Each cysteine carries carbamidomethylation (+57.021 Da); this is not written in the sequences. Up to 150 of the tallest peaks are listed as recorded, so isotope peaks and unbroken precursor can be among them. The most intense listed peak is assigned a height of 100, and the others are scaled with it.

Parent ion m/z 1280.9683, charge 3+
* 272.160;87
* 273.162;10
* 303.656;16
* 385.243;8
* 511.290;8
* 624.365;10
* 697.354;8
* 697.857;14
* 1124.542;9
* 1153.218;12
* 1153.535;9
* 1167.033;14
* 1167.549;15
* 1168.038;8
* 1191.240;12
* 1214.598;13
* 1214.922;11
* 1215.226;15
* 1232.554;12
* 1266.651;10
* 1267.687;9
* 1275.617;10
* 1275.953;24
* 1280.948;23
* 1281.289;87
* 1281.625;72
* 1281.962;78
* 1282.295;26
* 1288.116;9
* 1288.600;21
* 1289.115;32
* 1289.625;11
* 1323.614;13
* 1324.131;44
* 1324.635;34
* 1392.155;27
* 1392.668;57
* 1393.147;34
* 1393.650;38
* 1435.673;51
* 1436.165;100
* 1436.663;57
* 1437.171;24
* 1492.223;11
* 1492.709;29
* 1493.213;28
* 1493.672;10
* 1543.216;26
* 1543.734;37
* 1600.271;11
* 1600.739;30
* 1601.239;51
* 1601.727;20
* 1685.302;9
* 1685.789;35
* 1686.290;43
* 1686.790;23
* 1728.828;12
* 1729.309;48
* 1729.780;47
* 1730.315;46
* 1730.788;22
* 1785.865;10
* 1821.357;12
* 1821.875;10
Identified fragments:
  272.160 b3
  273.162 b3 isotope
  385.243 b4
  511.290 b6-18
  624.365 b7-18
  697.354 y11^2
  1167.033 y20^2
  1266.651 b13
  1288.116 y22^2
  1323.614 y23^2
  1392.155 y24^2
  1392.668 y24^2 isotope
  1435.673 y25^2
  1436.165 y25^2 isotope
  1436.663 y25^2 2nd isotope
  1437.171 y25^2 3rd isotope
  1492.223 y26^2
  1600.271 y28^2
  1685.302 y30^2
  1728.828 y31^2
Top hit: TVALSGLDTLSHALESYVSVMASDFTRPWSMEAIR - fairly high, 90%
Chemical formula: C169H266N44O54S2; Calculated monoisotopic mass: 3839.8862 Da; Explained intensity: 30%; Backbone bonds with an ion: 11 of 34; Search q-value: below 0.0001; Source protein: Aldehyde-alcohol dehydrogenase (adhE, A0AAX1K2M4); Location: 670-704; Order not shown by the fragments: T1-A3, G6-L7, D8-T9, L14-E15, S16-D24, F25-R35

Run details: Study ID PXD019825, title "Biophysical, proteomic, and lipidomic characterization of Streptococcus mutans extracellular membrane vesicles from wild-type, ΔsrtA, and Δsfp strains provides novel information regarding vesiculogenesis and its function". The sample was obtained from Streptococcus mutans serotype C. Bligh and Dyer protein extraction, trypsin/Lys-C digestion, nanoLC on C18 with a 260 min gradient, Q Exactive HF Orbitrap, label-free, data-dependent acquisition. Conditions of this sample: material: cytoplasmic membrane; medium: Terleckyj defined medium; genotype: wild type. Protease for the digest: trypsin. Mass spectrometer used: Q Exactive HF.